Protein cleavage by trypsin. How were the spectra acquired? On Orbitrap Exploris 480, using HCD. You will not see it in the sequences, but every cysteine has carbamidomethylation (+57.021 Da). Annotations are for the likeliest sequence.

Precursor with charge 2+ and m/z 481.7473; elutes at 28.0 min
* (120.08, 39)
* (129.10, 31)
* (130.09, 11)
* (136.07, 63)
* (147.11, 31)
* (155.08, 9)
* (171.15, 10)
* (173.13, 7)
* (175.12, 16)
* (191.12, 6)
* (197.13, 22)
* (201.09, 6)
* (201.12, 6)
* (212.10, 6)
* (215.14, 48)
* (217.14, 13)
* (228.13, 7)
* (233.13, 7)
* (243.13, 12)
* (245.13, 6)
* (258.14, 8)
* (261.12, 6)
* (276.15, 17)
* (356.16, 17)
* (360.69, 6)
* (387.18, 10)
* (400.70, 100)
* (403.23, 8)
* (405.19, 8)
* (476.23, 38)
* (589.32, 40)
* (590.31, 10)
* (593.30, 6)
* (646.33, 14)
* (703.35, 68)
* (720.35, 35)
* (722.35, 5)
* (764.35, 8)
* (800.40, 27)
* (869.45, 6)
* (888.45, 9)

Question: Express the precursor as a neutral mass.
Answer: 961.480 Da, which is the difference m/z − 1.00728 multiplied by 2.

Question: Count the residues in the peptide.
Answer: The peptide is 8 residues long.

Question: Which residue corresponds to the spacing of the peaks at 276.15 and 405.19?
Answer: Difference 129.04, in line with glutamate (E) (residue mass 129.04).

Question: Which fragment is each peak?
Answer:
129.10  y1-H2O
130.09  y1-NH3
147.11  y1
215.14  a2
243.13  b2
258.14  y2-H2O
276.15  y2
356.16  b3-H2O
360.69  y6++
387.18  y3-H2O
405.19  y3
476.23  y4
589.32  y5
720.35  y6

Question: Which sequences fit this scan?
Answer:
* ELMLAEEK - 99%

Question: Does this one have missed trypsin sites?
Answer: No missed cleavages.